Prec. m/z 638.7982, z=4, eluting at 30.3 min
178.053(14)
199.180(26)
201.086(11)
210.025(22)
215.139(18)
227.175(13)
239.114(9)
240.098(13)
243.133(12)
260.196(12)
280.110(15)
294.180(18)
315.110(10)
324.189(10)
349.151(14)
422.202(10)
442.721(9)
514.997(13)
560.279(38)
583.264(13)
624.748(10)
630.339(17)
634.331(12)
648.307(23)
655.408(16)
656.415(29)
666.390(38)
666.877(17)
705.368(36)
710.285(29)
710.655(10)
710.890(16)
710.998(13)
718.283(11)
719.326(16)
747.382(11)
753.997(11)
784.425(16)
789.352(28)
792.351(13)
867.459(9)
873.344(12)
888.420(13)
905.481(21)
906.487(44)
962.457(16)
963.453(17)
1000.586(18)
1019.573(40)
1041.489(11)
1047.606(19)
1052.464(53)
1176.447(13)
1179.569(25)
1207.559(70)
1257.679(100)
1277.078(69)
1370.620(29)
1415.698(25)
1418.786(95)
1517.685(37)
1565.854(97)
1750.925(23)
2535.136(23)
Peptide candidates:
* [-17.0265]-QPRPGEVHGEHYFFVNHDEFK: 98%
Matched intensity: 19%
Bond coverage: 10 of 20
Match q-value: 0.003
Explained peaks: y2 at 294.180 | b8(2+) at 442.721 | y9-NH3(2+) at 583.264 | b6 at 648.307 | b18(3+) at 710.655 | b7 at 747.382 | y6 at 789.352 | y7 at 888.420 | a11 at 1179.569 | b11 at 1207.559 | b12 at 1370.620 | b13 at 1517.685

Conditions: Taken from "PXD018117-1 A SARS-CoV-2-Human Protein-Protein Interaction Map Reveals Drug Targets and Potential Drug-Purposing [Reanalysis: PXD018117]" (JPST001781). Digestion enzyme: trypsin. Recorded on Q Exactive Plus.